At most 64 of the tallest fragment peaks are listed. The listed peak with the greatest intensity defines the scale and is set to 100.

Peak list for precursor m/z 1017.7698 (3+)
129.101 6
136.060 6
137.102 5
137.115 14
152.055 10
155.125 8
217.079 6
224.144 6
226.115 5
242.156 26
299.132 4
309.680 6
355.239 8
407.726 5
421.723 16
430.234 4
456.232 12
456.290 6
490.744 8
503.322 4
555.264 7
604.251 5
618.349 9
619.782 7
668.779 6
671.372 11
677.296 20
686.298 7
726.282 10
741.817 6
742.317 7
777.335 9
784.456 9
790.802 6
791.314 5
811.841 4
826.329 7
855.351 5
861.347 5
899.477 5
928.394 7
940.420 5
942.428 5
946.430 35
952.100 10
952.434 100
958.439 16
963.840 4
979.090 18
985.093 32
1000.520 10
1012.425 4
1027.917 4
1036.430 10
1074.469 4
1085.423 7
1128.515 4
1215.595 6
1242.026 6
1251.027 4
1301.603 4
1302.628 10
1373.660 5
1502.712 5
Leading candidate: R(+10.01)GLR(+10.01)DSHS(+79.97)S(+79.97)EEDEASSQTDLSQTISK(+8.01)
Posterior probability: 80%
Alternatives: R(+10.01)GLR(+10.01)DS(+79.97)HSS(+79.97)EEDEASSQTDLSQTISK(+8.01) (15%)
From protein: Torsin-1A-interacting protein 1 (TOR1AIP1, Q5JTV8)
Species: Homo sapiens
Peaks accounted for (top candidate): y1-H2O at 137.115, y1 at 155.125, y2-H2O at 224.144, y2 at 242.156, b5^2+ at 309.680, y3 at 355.239, b7^2+ at 421.723, b8-H3PO4^2+ at 456.232, y4 at 456.290, b4 at 503.322, b10-H3PO4^2+ at 604.251, b5 at 618.349, b11-H3PO4^2+ at 668.779, y6 at 671.372, b12-H3PO4^2+ at 726.282, y7 at 784.456, b13-H3PO4^2+ at 790.802, b13-H3PO4^2+ isotope at 791.314, b14-H3PO4^2+ at 826.329, y8 at 899.477, prec-H3PO4^3+ at 985.093, y9 at 1000.520, b18-H3PO4^2+ at 1027.917, b19-H3PO4^2+ at 1085.423, y11 at 1215.595, y12 at 1302.628, y13 at 1373.660, y14 at 1502.712

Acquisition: Taxonomy: Homo sapiens. Mass spectrometer used: Orbitrap Fusion.